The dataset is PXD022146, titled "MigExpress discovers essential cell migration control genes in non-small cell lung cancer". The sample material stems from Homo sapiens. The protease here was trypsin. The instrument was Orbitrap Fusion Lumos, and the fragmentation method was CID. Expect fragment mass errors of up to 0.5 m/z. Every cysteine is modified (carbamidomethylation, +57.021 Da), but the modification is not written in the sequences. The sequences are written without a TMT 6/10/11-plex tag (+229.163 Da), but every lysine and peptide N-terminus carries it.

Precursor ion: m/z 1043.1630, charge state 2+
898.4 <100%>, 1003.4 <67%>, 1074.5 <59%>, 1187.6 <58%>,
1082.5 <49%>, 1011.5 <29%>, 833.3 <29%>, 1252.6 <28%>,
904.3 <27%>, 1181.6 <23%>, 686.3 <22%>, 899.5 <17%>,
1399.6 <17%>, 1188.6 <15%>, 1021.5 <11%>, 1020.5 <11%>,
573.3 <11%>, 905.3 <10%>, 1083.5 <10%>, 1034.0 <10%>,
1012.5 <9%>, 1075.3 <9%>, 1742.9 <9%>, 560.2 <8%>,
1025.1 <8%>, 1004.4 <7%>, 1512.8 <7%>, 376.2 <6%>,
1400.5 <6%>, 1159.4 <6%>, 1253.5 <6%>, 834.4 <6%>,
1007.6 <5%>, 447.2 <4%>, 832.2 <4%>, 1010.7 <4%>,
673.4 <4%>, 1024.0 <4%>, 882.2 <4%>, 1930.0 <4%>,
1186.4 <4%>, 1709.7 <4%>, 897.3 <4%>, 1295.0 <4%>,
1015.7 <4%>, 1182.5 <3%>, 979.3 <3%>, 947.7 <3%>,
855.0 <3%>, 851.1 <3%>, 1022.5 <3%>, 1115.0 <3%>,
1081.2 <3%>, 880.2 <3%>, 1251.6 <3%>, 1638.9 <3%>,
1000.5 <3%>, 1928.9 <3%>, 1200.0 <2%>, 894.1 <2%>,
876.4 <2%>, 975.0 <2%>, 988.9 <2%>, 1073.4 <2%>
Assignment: ITELFAVALPQLLAK
Match confidence: 0.99
Modifications: only the fixed ones
Precursor error: +4.8 ppm
Explained intensity: 84%
Backbone bonds with an ion: 12 of 14
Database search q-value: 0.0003
From protein: Cohesin subunit SA-2 (STAG2, Q8N3U4)
Residues: 563-577
Species: Homo sapiens
Measured neutral mass: 2084.311 Da
Residues whose order the peaks leave open: T2-E3, P10-Q11
Peak annotations: 376.2 y1; 447.2 y2; 560.2 y3; 573.3 b3; 673.4 y4; 686.3 b4; 833.3 b5; 834.4 b5 isotope; 876.4 a6; 898.4 y6; 899.5 y6 isotope; 904.3 b6; 905.3 b6 isotope; 1003.4 b7; 1004.4 b7 isotope; 1011.5 y7; 1012.5 y7 isotope; 1034.0 precursor-H2O 2+; 1074.5 b8; 1075.3 b8 isotope; 1082.5 y8; 1083.5 y8 isotope; 1181.6 y9; 1182.5 y9 isotope; 1187.6 b9; 1188.6 b9 isotope; 1252.6 y10; 1253.5 y10 isotope; 1399.6 y11; 1400.5 y11 isotope; 1512.8 y12; 1638.9 b13; 1742.9 y14